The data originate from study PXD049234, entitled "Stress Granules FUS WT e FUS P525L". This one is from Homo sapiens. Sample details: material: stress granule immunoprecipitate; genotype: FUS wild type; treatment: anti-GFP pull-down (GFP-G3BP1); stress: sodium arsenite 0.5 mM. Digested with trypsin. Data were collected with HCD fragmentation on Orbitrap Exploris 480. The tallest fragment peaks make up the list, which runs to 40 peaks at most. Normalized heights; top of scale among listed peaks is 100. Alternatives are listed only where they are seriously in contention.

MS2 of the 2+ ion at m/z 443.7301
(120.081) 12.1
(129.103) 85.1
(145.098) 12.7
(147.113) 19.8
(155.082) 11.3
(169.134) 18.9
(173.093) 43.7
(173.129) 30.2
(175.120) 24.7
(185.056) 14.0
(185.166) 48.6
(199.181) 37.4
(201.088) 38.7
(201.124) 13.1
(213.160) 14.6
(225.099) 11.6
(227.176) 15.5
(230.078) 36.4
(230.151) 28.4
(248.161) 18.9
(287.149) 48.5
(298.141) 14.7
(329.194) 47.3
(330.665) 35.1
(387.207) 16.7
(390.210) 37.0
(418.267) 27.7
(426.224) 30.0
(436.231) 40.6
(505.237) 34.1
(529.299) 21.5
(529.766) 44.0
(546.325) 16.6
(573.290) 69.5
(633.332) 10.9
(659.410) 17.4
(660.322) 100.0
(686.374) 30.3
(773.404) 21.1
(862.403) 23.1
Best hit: AELFGHGR (secure)
Modified residues: none
Explained intensity: 24%
Cleavages seen: 4 of 7
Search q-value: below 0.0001
Taxon: Homo sapiens
Neutral mass: 885.446 Da
Assigned peaks:
(120.081) 12.1 immonium F
(129.103) 85.1 unknown
(145.098) 12.7 unknown
(147.113) 19.8 unknown
(155.082) 11.3 unknown
(169.134) 18.9 unknown
(173.093) 43.7 a2
(173.129) 30.2 unknown
(175.120) 24.7 y1
(185.056) 14.0 unknown
(185.166) 48.6 unknown
(199.181) 37.4 unknown
(201.088) 38.7 b2
(201.124) 13.1 unknown
(213.160) 14.6 unknown
(225.099) 11.6 unknown
(227.176) 15.5 unknown
(230.078) 36.4 unknown
(230.151) 28.4 unknown
(248.161) 18.9 unknown
(287.149) 48.5 y5++
(298.141) 14.7 unknown
(329.194) 47.3 unknown
(330.665) 35.1 unknown
(387.207) 16.7 unknown
(390.210) 37.0 unknown
(418.267) 27.7 unknown
(426.224) 30.0 y4
(436.231) 40.6 unknown
(505.237) 34.1 unknown
(529.299) 21.5 unknown
(529.766) 44.0 unknown
(546.325) 16.6 unknown
(573.290) 69.5 y5
(633.332) 10.9 unknown
(659.410) 17.4 unknown
(660.322) 100.0 unknown
(686.374) 30.3 y6
(773.404) 21.1 unknown
(862.403) 23.1 unknown